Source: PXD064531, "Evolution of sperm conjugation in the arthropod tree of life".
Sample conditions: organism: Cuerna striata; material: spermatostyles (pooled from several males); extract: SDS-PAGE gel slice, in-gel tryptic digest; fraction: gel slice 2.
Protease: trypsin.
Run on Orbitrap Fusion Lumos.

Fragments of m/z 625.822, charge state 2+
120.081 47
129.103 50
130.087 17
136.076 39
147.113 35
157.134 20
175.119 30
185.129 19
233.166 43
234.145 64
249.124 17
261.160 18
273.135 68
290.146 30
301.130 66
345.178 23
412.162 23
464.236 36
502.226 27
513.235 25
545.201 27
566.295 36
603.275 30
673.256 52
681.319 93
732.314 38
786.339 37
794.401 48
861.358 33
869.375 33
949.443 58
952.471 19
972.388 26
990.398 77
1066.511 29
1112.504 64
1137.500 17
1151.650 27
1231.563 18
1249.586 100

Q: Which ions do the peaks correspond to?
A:
y1	147.113
y6	566.295
y7	681.319
y8	794.401
y10	952.471
y11	1066.511
b2	185.129
y1-H2O	129.103
y1-NH3	130.087
y4-NH3	345.178
a2	157.134
F immonium	120.081

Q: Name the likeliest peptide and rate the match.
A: {"IANGTIN[Deamidated]GFSGAK": "99%"}

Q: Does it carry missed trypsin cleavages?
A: Count: 0.

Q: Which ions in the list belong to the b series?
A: b2.